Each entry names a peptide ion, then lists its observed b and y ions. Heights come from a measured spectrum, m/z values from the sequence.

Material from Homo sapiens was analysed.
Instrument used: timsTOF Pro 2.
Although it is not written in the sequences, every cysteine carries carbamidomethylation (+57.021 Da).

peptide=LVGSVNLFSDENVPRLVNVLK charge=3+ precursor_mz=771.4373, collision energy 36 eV
213.160; 596 [b2],
260.197; 4238 [y2],
572.377; 596 [y5],
685.461; 8677 [y6],
741.917; 8477 [y13^2],
815.452; 9141 [y14^2],
920.502; 10000 [b17^2],
929.015; 8872 [y16^2],
938.615; 2981 [y8],
978.549; 6621 [y17^2],
1022.065; 3511 [y18^2],
1050.576; 7485 [y19^2],
1100.110; 6357 [y20^2]

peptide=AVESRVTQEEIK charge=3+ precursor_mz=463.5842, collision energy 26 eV
260.197; 3162 [y2],
501.783; 7305 [y8^2],
518.282; 4197 [y4],
545.299; 7256 [y9^2],
609.820; 10000 [y10^2],
659.354; 7563 [y11^2],
747.388; 3574 [y6],
846.457; 4094 [y7]

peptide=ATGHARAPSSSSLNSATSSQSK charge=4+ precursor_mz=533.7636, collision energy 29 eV
362.203; 6392 [y3],
449.235; 8164 [y4],
512.252; 6450 [b11^2],
536.267; 8164 [y5],
555.768; 8223 [b12^2],
612.310; 9351 [b13^2],
637.315; 8638 [y6],
669.331; 10000 [b14^2],
708.352; 2722 [y7],
712.847; 3608 [b15^2],
795.384; 4734 [y8],
909.427; 4971 [y9],
1110.529; 3372 [b12],
1223.613; 2603 [b13]

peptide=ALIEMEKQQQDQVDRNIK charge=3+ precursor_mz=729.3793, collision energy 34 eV
260.197; 1454 [y2],
298.213; 1936 [b3],
374.240; 1105 [y3],
427.255; 1256 [b4],
436.751; 793 [y7^2],
494.265; 1964 [y8^2],
530.341; 2588 [y4],
558.294; 963 [y9^2],
558.296; 1445 [b5],
600.308; 1010 [b10^2],
622.323; 1180 [y10^2],
645.368; 1378 [y5],
657.822; 859 [b11^2],
686.352; 1737 [y11^2],
687.338; 746 [b6],
721.851; 1691 [b12^2],
744.436; 1549 [y6],
750.400; 1737 [y12^2],
771.385; 1001 [b13^2],
814.921; 4834 [y13^2],
815.433; 2493 [b7],
828.898; 652 [b14^2],
872.495; 1520 [y7],
880.441; 4277 [y14^2],
906.949; 1039 [b15^2],
943.492; 1785 [b8],
944.963; 10000 [y15^2],
963.971; 1482 [b16^2],
987.522; 812 [y8],
1001.505; 4976 [y16^2],
1020.513; 1851 [b17^2],
1058.047; 246 [y17^2],
1071.550; 765 [b9],
1115.580; 2078 [y9],
1199.609; 1124 [b10],
1243.639; 529 [y10],
1314.636; 491 [b11],
1371.698; 1115 [y11],
1499.792; 113 [y12],
1541.763; 444 [b13]

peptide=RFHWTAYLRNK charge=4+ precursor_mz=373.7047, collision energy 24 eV
304.177; 4365 [b2],
314.161; 8120 [b4^2],
433.248; 7681 [y7^2],
441.236; 10000 [b3],
530.341; 4751 [y4],
693.404; 5195 [y5],
764.441; 5854 [y6],
865.489; 4697 [y7]

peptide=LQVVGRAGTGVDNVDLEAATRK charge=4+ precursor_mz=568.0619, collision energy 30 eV
242.150; 5405 [b2],
341.218; 4546 [b3],
362.727; 3540 [b7^2],
394.735; 10000 [y7^2],
452.248; 5835 [y8^2],
475.299; 2583 [y4],
497.308; 4641 [b5],
501.783; 3494 [y9^2],
546.336; 7656 [y5],
558.804; 5454 [y10^2],
577.320; 4353 [b12^2],
616.318; 4592 [y11^2],
634.341; 5835 [b13^2],
665.852; 5356 [y12^2],
675.378; 5117 [y6],
694.362; 4785 [y13^2],
741.389; 5215 [b15^2],
781.468; 2632 [b8],
788.462; 4880 [y7],
797.931; 4211 [b16^2],
808.916; 6270 [y16^2],
882.516; 2009 [b9],
903.489; 8516 [y8],
915.477; 3301 [y18^2],
939.537; 2153 [b10],
965.011; 1053 [y19^2],
1002.558; 5405 [y9],
1038.605; 3062 [b11],
1231.628; 3875 [y11],
1267.675; 4546 [b13],
1330.696; 3254 [y12]

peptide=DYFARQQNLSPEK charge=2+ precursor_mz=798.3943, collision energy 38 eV
373.208; 8569 [y3],
460.240; 9839 [y4],
573.324; 8174 [y5],
653.304; 10000 [b5],
687.367; 4048 [y6],
1023.464; 5239 [b8],
1136.548; 2460 [b9],
1170.623; 4285 [y10],
1223.580; 9922 [b10]

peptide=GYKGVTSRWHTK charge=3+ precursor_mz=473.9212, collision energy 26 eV
248.160; 1826 [y2],
286.153; 1223 [y4^2],
385.219; 1206 [y3],
406.208; 1558 [b4],
407.720; 2512 [y6^2],
425.233; 1792 [b8^2],
458.243; 1943 [y7^2],
505.277; 419 [b5],
507.778; 3232 [y8^2],
518.272; 2664 [b9^2],
536.288; 7588 [y9^2],
571.299; 1725 [y4],
586.802; 1909 [b10^2],
600.336; 10000 [y10^2],
606.325; 1759 [b6],
637.325; 1976 [b11^2],
693.357; 2161 [b7],
727.400; 754 [y5],
814.432; 704 [y6],
915.480; 1089 [y7],
1014.548; 905 [y8],
1035.537; 1022 [b9],
1071.569; 1608 [y9]

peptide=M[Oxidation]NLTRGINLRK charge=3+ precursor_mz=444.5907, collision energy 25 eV
303.214; 5410 [y2],
375.170; 5044 [b3],
428.777; 3865 [y7^2],
479.301; 5317 [y8^2],
530.341; 4045 [y4],
535.843; 10000 [y9^2],
592.865; 9863 [y10^2],
593.330; 4226 [b10^2],
632.318; 4910 [b5],
643.425; 5547 [y5],
689.340; 4045 [b6],
700.446; 4136 [y6]

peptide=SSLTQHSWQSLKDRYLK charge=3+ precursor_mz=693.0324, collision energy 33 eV
288.155; 2925 [b3],
389.203; 4006 [b4],
423.260; 2708 [y3],
464.220; 3972 [b8^2],
468.287; 6279 [y7^2],
511.803; 4441 [y8^2],
528.249; 397 [b9^2],
579.361; 3755 [y4],
654.321; 650 [b6],
668.872; 3286 [y10^2],
692.354; 1047 [b12^2],
694.388; 9531 [y5],
712.388; 7651 [y11^2],
749.868; 4548 [b13^2],
780.918; 3826 [y12^2],
822.483; 2058 [y6],
827.918; 4153 [b14^2],
844.947; 3936 [y13^2],
895.471; 10000 [y14^2],
909.450; 2925 [b15^2],
927.432; 1660 [b8],
935.567; 3574 [y7],
952.013; 4368 [y15^2],
965.992; 1588 [b16^2],
995.529; 4836 [y16^2],
1022.599; 1805 [y8],
1055.490; 2094 [b9],
1142.522; 2239 [b10],
1255.607; 1986 [b11],
1336.737; 2455 [y10]

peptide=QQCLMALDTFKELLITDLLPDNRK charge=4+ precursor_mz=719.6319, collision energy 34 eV
315.172; 912 [y5^2],
417.155; 5557 [b3],
417.257; 4443 [y3],
530.239; 2380 [b4],
532.284; 2976 [y4],
536.293; 6587 [y9^2],
629.337; 10000 [y5],
649.377; 3533 [y11^2],
732.317; 2976 [b6],
742.421; 3850 [y6],
789.886; 2620 [b13^2],
834.488; 3691 [y14^2],
845.401; 1865 [b7],
846.428; 2460 [b14^2],
855.505; 2222 [y7],
908.022; 3533 [y15^2],
953.494; 2898 [b16^2],
970.532; 3650 [y8],
1011.008; 3215 [b17^2],
1061.475; 1151 [b9],
1071.579; 2581 [y9],
1072.602; 3096 [y18^2],
1208.544; 1865 [b10]

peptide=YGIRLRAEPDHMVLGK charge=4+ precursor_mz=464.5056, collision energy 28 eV
317.218; 993 [y3],
380.235; 894 [b6^2],
416.287; 1047 [y4],
480.275; 2253 [b8^2],
490.277; 641 [b4],
528.801; 932 [b9^2],
547.327; 1467 [y5],
586.315; 10000 [b10^2],
603.361; 580 [b5],
654.844; 4316 [b11^2],
683.369; 665 [y12^2],
720.364; 817 [b12^2],
769.898; 1069 [b13^2],
799.413; 558 [y7],
826.440; 634 [b14^2],
896.466; 611 [y8],
959.542; 604 [b8]

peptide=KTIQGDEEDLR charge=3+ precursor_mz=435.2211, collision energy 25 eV
288.203; 8042 [y2],
331.161; 3762 [y5^2],
403.230; 10000 [y3],
417.185; 3303 [y7^2],
471.293; 2172 [b4],
528.314; 2507 [b5],
532.273; 1406 [y4],
565.272; 3640 [b10^2],
643.341; 3792 [b6],
661.315; 2355 [y5],
772.384; 4006 [b7],
776.342; 2048 [y6],
833.364; 2233 [y7],
901.426; 2141 [b8],
1016.453; 1376 [b9]

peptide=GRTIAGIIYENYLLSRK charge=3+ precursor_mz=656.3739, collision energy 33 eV
447.264; 6357 [y7^2],
499.299; 4163 [b5],
503.330; 1849 [y4],
556.320; 4509 [b6],
616.414; 2196 [y5],
649.859; 10000 [y10^2],
669.404; 5664 [b7],
779.477; 4683 [y6],
782.488; 2023 [b8],
893.520; 2773 [y7],
911.005; 5952 [b16^2],
945.552; 3525 [b9],
1188.637; 3699 [b11]